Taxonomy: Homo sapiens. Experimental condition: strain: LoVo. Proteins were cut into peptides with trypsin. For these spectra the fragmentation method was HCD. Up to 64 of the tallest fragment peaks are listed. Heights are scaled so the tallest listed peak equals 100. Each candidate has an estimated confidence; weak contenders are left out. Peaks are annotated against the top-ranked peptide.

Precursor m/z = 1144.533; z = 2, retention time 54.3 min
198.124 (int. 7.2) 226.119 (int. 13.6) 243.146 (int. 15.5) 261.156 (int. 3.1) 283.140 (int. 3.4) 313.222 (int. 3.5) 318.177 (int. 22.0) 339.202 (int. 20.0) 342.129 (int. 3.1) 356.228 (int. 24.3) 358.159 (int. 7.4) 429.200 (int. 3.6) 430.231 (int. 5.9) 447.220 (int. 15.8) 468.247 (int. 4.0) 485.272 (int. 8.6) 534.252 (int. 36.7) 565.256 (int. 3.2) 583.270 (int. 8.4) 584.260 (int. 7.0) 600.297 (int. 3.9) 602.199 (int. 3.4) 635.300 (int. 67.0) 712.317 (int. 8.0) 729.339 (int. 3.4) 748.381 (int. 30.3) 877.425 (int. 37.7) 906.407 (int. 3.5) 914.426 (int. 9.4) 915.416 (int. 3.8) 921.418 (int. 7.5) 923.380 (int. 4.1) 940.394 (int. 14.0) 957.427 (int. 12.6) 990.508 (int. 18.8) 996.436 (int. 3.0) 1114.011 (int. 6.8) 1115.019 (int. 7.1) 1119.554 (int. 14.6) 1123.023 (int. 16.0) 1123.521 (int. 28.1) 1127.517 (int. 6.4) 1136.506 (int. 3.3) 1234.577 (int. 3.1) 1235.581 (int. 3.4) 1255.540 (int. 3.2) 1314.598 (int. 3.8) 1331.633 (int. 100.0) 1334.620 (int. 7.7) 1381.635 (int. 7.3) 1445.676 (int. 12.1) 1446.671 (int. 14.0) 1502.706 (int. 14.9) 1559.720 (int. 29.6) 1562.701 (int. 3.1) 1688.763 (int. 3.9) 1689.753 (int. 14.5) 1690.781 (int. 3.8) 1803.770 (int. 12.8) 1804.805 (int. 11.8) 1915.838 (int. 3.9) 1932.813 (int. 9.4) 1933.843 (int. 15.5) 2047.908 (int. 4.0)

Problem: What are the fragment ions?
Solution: {"y2": 261.156, "y3": 318.177, "y4": 447.220, "y5": 534.252, "y6": 635.300, "y7": 748.381, "y8": 877.425, "y9": 990.508, "y10": 1119.554, "y11": 1234.577, "y12": 1331.633, "y13": 1445.676, "y14": 1502.706, "y15": 1559.720, "y16": 1688.763, "y17": 1803.770, "y18": 1932.813, "b2": 243.146, "b3": 356.228, "b4": 485.272, "b5": 600.297, "b6": 729.339, "b9": 957.427, "b17++": 921.418, "y12-NH3": 1314.598, "b2-NH3": 226.119, "b3-NH3": 339.202, "b4-NH3": 468.247, "b5-NH3": 583.270, "b6-NH3": 712.317, "b9-NH3": 940.394, "int(PDE)": 342.129, "int(IED)": 358.159, "int(AIED)": 429.200, "int(PDEIE)": 584.260, "y11 13C": 1235.581, "y13 13C": 1446.671}

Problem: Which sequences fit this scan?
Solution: [Carbamyl]-KAIEDEGGNPDEIEITSEGNK - 99%

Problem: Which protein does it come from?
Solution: Scaffold attachment factor B1 (SAFB, Q15424), residues 63 to 83.

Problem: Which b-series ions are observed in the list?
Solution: b2, b3, b4, b5, b6, b9 and b17.

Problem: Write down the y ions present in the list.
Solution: y2, y3, y4, y5, y6, y7, y8, y9, y10, y11, y12, y13, y14, y15, y16, y17 and y18.